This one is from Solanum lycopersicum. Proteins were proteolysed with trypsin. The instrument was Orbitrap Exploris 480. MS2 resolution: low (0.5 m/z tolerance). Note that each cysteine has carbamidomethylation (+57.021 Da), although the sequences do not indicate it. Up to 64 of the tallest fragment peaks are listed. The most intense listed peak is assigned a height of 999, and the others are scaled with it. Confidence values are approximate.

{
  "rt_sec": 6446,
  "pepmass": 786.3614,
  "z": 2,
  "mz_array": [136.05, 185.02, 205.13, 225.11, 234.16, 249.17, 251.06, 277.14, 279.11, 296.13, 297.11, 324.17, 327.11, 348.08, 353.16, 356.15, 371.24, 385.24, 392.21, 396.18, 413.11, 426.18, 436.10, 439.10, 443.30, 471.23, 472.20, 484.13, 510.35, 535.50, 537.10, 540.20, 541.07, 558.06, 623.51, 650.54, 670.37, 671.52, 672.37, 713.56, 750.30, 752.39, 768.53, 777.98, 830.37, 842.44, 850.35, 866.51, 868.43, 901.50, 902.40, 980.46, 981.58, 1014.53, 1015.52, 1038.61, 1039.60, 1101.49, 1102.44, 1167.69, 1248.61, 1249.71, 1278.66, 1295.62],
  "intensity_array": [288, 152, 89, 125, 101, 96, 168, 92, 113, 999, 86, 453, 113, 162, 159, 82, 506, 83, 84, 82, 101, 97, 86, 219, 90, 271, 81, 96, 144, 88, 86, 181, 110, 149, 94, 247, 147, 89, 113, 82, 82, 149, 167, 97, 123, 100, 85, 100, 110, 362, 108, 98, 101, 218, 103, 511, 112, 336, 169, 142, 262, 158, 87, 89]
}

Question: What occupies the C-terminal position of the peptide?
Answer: Residue: lysine (K).

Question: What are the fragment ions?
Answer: 234.16: y2; 371.24: y3; 670.37: y5; 830.37: y6; 901.50: y7; 1014.53: y8; 1101.49: y9; 1248.61: y10; 324.17: b2; 471.23: b3; 353.16: y3-H2O; 540.20: b4-H2O; 296.13: a2; 136.05: imm. Y; 472.20: b3 iso1; 1015.52: y8 iso1; 1102.44: y9 iso1; 1249.71: y10 iso1

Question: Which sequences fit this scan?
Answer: CYFSIACWIHSK
Confidence: 99%
Alternatives: n/a

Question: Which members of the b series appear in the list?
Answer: b2 and b3.

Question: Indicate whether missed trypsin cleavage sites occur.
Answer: No site was missed.

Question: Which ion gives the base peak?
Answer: Ion a2 is the peak at m/z 296.13: the first 2 residues (CY), charge 1+, minus CO.

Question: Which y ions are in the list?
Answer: y2, y3, y5, y6, y7, y8, y9 and y10.